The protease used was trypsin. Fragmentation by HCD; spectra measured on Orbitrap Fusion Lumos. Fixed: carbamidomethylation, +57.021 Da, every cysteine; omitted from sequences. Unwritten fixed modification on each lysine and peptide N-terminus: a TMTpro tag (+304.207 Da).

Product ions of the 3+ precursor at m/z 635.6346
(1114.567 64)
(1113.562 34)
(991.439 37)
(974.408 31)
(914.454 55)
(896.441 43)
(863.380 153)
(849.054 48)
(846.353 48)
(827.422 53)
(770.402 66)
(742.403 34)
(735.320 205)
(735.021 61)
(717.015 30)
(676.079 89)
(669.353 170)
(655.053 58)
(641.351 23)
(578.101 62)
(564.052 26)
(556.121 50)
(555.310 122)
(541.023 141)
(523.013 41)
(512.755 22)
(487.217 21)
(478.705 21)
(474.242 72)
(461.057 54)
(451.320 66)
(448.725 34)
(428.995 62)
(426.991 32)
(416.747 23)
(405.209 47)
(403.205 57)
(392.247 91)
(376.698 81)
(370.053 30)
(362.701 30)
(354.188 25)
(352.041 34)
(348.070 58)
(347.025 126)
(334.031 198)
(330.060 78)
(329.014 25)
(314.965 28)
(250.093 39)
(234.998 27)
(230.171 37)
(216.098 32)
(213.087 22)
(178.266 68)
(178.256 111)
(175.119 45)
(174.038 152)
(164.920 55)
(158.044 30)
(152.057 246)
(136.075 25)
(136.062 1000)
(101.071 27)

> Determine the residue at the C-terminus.
It is arginine (R).

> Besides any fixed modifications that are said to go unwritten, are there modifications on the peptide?
No, there is none to report.

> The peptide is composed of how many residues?
Residues: 14.

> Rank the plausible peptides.
SYNTGSQQTCANNR (confident)

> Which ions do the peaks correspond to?
imm(Q) = 101.07, imm(Y) = 136.08, y1 = 175.12, b1 = 392.25, y3 = 403.21, y4 = 474.24, y8-H2O²⁺ = 487.22, b2 = 555.31, b3 = 669.35, y6 = 735.32, a4 = 742.40, b4 = 770.40, b5 = 827.42, y7-NH3 = 846.35, y7 = 863.38, b6-H2O = 896.44, b6 = 914.45, y8-NH3 = 974.41, y8 = 991.44

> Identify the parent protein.
Nidogen-1 (Nid1, P10493), residues 379 to 392.

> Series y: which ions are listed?
y1, y3, y4, y6, y7 and y8.

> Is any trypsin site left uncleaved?
There are none.

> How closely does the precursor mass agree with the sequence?
Theoretical m/z = 635.6329, thus error = +2.7 ppm.